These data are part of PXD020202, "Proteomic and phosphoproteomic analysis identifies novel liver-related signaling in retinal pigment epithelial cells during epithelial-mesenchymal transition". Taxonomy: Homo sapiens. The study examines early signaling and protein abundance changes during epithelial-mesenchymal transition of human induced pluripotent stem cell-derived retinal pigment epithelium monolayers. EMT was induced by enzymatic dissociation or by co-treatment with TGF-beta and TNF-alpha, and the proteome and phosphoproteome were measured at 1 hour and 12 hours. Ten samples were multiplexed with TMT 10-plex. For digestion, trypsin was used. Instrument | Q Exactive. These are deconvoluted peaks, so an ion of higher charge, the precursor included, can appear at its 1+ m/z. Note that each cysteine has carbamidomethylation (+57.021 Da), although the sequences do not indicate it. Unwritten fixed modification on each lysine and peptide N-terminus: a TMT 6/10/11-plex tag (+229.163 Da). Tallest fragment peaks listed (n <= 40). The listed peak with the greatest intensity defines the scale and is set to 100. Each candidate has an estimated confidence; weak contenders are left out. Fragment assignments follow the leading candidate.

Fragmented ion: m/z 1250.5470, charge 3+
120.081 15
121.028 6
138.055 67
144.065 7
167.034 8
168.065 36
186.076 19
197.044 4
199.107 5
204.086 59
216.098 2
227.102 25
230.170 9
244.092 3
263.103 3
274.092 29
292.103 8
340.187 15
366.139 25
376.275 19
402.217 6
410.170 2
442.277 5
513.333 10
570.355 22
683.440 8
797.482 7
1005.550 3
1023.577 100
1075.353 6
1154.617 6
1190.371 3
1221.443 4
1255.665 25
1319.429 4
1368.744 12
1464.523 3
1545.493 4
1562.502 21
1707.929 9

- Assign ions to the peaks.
  376.275 (y(1)), 513.333 (y(2)), 570.355 (y(3)), 683.440 (y(4)), 797.482 (y(5)), 1023.577 (y(7)), 1154.617 (y(8)), 1255.665 (y(9)), 1368.744 (y(10)), 1707.929 (y(13)), 402.217 (b(2)), 1075.353 (b(7)), 1190.371 (b(8)), 1562.502 (b(11)), 1221.443 (b(9)-H3PO4), 1464.523 (b(11)-H3PO4), 199.107 (int. PE-CO), 216.098 (int. EN-CO), 227.102 (int. PE), 244.092 (int. EN), 263.103 (int. FD), 340.187 (int. PEI), 410.170 (int. FFD), 120.081 (Imm-F), 230.170 (cleaved tag)

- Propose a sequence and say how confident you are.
  GDM[Oxidation]S[Phospho]DEDDENEFFDAPEIITMPENLGHK
Confidence: 0.99

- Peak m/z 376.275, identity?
  The m/z 376.275 peak is y(1), meaning the last residue (K), charge 1+.